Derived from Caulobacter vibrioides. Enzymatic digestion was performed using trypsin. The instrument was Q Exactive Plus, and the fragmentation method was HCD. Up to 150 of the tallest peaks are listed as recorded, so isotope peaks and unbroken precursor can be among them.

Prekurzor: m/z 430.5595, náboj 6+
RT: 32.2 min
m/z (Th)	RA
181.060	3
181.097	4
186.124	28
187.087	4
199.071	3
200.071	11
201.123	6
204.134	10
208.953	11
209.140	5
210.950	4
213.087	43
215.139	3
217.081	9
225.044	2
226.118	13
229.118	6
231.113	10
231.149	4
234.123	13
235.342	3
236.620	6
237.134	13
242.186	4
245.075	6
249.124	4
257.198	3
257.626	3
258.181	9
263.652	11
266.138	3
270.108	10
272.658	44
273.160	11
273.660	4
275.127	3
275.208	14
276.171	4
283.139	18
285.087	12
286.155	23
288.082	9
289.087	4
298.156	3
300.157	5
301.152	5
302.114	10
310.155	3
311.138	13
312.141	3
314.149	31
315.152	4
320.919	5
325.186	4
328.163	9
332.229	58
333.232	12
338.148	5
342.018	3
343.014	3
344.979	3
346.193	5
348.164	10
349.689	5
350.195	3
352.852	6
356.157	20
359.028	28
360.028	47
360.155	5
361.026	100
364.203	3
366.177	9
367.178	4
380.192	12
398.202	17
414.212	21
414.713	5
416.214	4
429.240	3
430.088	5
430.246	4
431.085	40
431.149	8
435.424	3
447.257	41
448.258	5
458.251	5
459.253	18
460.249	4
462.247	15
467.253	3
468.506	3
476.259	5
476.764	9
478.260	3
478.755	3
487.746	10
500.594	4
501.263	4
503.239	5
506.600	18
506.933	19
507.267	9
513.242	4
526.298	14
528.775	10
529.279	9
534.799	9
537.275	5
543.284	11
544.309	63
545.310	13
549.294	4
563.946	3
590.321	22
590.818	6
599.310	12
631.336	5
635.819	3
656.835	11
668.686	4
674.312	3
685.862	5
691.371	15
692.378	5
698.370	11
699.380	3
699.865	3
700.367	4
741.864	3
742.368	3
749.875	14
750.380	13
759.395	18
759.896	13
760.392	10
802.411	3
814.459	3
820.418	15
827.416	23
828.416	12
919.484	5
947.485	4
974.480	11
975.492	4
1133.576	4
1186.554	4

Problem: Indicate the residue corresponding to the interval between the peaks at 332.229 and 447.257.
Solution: A gap of 115.028 fits aspartate (D), residue mass 115.027.

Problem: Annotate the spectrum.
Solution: 275.208: y2+ +KK; 332.229: y3+ +G; 447.257: y4+ +D; 544.309: y5+ +P; 272.658: y5++; 691.371: y6+ +F; 346.193: y6++; 820.418: y7+ +E; 919.484: y8+ +V; 460.249: y8++; 528.775: y9++ +H; 352.852: y9+++; 759.395: y13++; 506.600: y13+++; 549.294: y14+++ +K; 257.198: y2-H2O+; 258.181: y2-NH3+; 526.298: y5-H2O+; 263.652: y5-H2O++; 802.411: y7-H2O+; 234.123: a2+; 270.108: int. PDG; 301.152: int. DGK; 325.186: int. PQV; 348.164: int. HVE-H2O; 360.155: int. FPD; 366.177: int. HVE; 398.202: int. PDGK; 462.247: int. FKW; 503.239: int. HHVE; 513.242: int. HVEF; 698.370: int. PQVHHV; 273.160: y5++ isotope; 273.660: y5++ 2nd isotope; 333.232: y3+ isotope; 367.178: int. HVE isotope; 448.258: y4+ isotope; 506.933: y13+++ isotope; 507.267: y13+++ 2nd isotope; 529.279: y9++ isotope; 545.310: y5+ isotope; 692.378: y6+ isotope; 759.896: y13++ isotope; 760.392: y13++ 2nd isotope

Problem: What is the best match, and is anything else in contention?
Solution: {"NFKWDEIKPQVHHVEFPDGKK": 0.99}

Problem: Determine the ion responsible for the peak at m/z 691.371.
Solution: The signal at m/z 691.371 corresponds to y6+, namely the last 6 residues (FPDGKK), charge 1+.

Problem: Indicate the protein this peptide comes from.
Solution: Adenosylhomocysteinase (ahcY, Q9ABH0), residues 346 to 366.